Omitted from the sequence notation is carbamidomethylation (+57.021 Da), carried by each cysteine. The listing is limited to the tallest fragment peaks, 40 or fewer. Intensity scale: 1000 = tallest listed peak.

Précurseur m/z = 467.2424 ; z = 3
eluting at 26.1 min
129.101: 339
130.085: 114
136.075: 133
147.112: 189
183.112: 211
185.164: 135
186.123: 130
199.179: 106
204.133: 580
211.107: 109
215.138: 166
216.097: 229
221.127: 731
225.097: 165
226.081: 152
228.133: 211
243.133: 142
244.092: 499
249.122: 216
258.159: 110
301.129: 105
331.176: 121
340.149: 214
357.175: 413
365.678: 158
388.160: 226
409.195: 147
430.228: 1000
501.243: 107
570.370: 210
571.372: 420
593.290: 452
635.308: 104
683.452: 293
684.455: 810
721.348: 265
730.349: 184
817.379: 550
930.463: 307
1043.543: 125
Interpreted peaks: 129.101 -> y1-H2O, 130.085 -> y1-NH3, 136.075 -> imm Y, 147.112 -> y1, 186.123 -> y2-H2O, 204.133 -> y2, 211.107 -> b2-NH3, 215.138 -> internal-EL-CO, 216.097 -> internal-NE-CO, 225.097 -> internal-SH, 226.081 -> internal-NE-H2O, 228.133 -> b2, 243.133 -> internal-EL, 244.092 -> internal-NE, 301.129 -> internal-HY, 340.149 -> b3-NH3, 357.175 -> b3, 365.678 -> y6^2+, 388.160 -> internal-SHY, 409.195 -> y7^2+, 430.228 -> y4, 501.243 -> internal-ISHY, 593.290 -> y5, 635.308 -> y11-NH3^2+, 730.349 -> y6, 817.379 -> y7, 930.463 -> y8, 1043.543 -> y9
Suggested sequence: INELISHYPEGK (confidence 99%)
PTMs: none
Precursor error: -6.4 ppm
Explained intensity: 67%
Cleavages seen: 9 of 11
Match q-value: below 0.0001
Protein match: NADH dehydrogenase subunit E (nuoE, A5FKI6)
Location: 20-31
Taxon: Flavobacterium johnsoniae
Measured neutral mass: 1398.705 Da

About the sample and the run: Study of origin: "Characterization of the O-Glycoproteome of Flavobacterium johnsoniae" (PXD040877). The specimen is from Flavobacterium johnsoniae UW101. Sample conditions: strain: UW101; material: soluble fraction; extract: SDS-PAGE gel bands, trypsin digest. Digestion was done with trypsin. Mass spectrometer used: Orbitrap Fusion Lumos.